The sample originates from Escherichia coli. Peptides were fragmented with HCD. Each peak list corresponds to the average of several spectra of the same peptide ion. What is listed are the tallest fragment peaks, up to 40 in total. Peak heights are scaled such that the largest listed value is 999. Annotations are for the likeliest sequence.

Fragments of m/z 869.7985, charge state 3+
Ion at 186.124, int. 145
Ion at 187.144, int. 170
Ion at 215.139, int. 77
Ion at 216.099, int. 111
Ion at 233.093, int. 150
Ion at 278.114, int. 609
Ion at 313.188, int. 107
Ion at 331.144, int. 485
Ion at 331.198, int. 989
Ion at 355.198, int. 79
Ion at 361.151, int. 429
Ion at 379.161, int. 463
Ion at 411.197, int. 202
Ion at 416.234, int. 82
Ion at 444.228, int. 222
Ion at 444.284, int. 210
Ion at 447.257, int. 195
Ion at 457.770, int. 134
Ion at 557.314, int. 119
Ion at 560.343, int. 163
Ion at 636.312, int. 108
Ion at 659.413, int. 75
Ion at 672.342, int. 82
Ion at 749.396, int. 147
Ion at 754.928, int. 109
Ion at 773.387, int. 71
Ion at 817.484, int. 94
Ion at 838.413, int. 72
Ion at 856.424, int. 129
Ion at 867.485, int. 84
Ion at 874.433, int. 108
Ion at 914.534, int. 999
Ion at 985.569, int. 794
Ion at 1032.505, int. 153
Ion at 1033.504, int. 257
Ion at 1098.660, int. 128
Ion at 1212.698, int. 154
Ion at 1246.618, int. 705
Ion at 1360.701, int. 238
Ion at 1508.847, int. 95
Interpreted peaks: 447.257 = y5, 560.343 = y6, 659.413 = y7, 817.484 = y9, 914.534 = y10, 457.770 = y10++, 985.569 = y11, 1098.660 = y12, 1212.698 = y13, 1508.847 = y16, 754.928 = y16++, 867.485 = y18++, 331.144 = b3, 444.228 = b4, 557.314 = b5, 672.342 = b6, 773.387 = b7, 874.433 = b8, 856.424 = b8-H2O, 416.234 = a4, 313.188 = int. AQI, 355.198 = int. PSAV, 411.197 = int. PAQN, 636.312 = int. PQPAQN
Proposed peptide: MAQILDTTPQPAQNIAPSAVIGATAK
Probability: 99%
Mods: none | Molecular formula: C113H191N31O37S | Cleavages seen: 15 of 25 | Residues the ladder does not order: M1-Q3, P9-Q10, P11-Q13, S18-A19, G22-K26